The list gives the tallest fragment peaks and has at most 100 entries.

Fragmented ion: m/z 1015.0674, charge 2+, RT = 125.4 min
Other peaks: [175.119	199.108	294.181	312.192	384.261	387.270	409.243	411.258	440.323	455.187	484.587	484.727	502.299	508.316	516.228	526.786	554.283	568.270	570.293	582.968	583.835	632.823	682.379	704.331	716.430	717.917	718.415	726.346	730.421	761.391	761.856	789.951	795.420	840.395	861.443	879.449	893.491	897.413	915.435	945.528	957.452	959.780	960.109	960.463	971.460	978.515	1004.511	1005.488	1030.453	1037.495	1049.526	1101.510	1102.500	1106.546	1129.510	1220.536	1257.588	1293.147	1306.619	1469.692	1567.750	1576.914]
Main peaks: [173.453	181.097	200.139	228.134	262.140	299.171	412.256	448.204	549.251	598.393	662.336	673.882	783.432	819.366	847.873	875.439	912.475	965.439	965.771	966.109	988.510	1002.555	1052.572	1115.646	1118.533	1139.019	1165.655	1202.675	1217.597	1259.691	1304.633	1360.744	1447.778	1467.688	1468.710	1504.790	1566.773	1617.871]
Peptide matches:
- NIAILGSTGSIGTQTLDIVR - 99%
Monoisotopic mass: 2028.1215 Da; Precursor error: -0.6 ppm; Share of listed intensity explained: 29%; Bond coverage: 15 of 19; Order not shown by the fragments: N1-I2, T13-Q14, T15-L16, I18-V19
What each peak is:
y1: 175.119
a2: 200.139
b2: 228.134
b3: 299.171
a4: 384.261
y3: 387.270
b4: 412.256
y4: 502.299
b5-17: 508.316
y6: 716.430
y8: 945.528
y9: 1002.555
y10: 1115.646
y11: 1202.675
y12: 1259.691
y13: 1360.744
y14: 1447.778
y15: 1504.790
y16: 1617.871
Apparently also in the isolation window: KVVISAPAGNDLPTIVYSVNENVLTADDK, 3+, precursor 1014.87. Ions: y2 262.140, b4 440.323, y4 448.204, y5 549.251, b6 598.393, y6 662.336, b11 1052.572, y10 1118.533, b12 1165.655, y11 1217.597, y12 1304.633, y13 1467.688, y14 1566.773

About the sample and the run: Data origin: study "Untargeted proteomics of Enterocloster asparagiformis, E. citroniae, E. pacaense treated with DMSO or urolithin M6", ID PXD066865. Proteins were subjected to digestion with trypsin. The experiment used Orbitrap Fusion as its mass spectrometer.